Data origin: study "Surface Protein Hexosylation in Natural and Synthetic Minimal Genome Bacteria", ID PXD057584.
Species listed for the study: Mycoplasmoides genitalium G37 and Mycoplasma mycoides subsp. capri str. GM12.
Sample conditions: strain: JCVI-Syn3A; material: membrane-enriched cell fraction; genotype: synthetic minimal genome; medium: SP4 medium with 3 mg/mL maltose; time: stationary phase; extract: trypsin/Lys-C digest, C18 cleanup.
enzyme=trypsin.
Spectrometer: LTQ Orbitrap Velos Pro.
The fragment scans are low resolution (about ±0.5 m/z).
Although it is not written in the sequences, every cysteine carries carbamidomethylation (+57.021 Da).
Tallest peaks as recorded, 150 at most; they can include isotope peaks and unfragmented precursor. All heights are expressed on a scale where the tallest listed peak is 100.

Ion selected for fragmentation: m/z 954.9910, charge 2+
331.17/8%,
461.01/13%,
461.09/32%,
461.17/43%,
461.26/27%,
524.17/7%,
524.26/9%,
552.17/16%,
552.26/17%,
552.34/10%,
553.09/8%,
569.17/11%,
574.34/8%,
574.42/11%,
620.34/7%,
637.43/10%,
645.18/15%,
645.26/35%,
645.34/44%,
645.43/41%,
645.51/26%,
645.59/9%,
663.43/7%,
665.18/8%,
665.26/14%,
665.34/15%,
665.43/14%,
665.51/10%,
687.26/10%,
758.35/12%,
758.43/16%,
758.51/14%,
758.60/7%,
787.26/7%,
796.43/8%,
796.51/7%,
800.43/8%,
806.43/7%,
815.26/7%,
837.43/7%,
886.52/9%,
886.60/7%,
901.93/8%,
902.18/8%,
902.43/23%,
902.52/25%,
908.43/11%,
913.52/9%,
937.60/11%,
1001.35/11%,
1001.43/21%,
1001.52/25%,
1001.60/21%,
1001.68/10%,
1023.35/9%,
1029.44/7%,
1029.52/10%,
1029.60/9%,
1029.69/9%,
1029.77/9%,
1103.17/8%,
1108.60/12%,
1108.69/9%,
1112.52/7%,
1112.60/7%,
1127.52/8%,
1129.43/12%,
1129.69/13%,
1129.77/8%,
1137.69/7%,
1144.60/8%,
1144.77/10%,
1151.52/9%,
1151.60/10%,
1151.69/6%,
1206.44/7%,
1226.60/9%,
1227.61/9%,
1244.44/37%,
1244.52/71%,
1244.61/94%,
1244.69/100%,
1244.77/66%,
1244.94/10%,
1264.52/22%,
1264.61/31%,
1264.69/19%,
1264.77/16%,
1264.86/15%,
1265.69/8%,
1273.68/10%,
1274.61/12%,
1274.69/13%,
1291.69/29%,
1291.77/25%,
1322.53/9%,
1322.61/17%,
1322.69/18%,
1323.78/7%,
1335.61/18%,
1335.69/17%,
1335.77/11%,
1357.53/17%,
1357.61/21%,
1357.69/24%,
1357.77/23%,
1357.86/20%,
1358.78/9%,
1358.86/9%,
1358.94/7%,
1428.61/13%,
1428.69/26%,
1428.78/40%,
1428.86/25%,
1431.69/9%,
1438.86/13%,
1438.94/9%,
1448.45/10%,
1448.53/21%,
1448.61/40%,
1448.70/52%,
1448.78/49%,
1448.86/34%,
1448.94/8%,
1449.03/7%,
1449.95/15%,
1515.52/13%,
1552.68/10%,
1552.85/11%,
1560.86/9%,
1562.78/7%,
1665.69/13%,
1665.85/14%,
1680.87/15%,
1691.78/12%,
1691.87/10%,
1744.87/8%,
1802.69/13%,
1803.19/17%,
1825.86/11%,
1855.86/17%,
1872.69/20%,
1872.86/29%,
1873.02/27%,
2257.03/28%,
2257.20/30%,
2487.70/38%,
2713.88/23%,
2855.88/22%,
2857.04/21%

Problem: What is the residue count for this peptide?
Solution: The peptide has 17 residues.

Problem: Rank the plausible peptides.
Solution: GFLYAIDQDQIAIDQAK, near certain, 99%

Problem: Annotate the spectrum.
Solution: y11+ (1244.69); b13+ (1448.70); y6+ (645.34); y4+ (461.17); y13+ (1428.78); b11+ (1264.61); y9+ (1001.52); y12+ (1357.69); b12+ (1335.61); b5+ (552.26); y7+ (758.43); b6+ (665.34); y10+ (1129.69); b15+ (1691.78); b8+ (908.43); y5+ (574.42); b10+ (1151.60); a6+ (637.43); y11-H2O+ (1226.60); y11-H2O+ 13C (1227.61); y8+ (886.52); a5+ (524.26); b13-NH3+ (1431.69); b9+ (1023.35); b16-H2O+ (1744.87); y14++ (796.43); y14-H2O++ (787.26); y10-NH3+ (1112.60)